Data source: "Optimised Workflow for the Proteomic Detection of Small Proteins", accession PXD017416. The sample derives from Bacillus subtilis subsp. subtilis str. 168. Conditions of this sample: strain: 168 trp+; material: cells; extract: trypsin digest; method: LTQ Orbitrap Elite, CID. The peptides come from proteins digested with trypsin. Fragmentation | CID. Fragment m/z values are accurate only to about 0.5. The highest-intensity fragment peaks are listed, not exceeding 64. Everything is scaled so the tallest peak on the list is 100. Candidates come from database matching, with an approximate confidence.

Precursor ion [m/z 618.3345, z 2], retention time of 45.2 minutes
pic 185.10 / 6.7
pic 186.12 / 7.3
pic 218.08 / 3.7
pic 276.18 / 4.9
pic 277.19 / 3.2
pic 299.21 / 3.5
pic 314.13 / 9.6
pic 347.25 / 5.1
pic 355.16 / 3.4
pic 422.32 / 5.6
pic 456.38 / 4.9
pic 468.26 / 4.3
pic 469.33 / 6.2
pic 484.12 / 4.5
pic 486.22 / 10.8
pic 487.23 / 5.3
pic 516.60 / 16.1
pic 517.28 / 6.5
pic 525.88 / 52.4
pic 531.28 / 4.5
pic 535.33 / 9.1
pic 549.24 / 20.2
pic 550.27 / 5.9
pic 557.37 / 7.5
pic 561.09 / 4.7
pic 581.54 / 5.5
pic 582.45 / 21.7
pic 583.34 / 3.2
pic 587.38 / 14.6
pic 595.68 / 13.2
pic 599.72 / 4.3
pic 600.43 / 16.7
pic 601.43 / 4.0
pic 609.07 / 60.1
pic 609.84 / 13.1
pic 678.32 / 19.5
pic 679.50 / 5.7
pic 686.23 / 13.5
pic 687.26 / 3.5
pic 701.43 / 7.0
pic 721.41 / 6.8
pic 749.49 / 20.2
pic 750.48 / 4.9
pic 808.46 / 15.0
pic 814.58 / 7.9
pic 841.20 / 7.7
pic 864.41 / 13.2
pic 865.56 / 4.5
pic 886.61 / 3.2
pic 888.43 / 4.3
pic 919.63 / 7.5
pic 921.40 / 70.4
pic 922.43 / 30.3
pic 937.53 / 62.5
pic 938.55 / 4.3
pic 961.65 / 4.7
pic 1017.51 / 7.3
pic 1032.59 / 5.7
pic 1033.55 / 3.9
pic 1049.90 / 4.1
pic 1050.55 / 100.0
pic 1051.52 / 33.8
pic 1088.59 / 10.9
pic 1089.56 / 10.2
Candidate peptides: {"(+57.02)-KIESGELFQK": 0.60, "K(+57.02)IESGELFQK": 0.30}
The doubt is over which residue is modified.
Peaks accounted for (best match): b1 = 186.12, b2 = 299.21, y3 = 422.32, y8++ = 469.33, y9++ = 525.88, y4 = 535.33, p-H2O++ = 609.07, b6 = 701.43, y6 = 721.41, y7 = 808.46, b7 = 814.58, y8 = 937.53, y8 isotope = 938.55, b8 = 961.65, y9-H2O = 1032.59, y9 = 1050.55, y9 isotope = 1051.52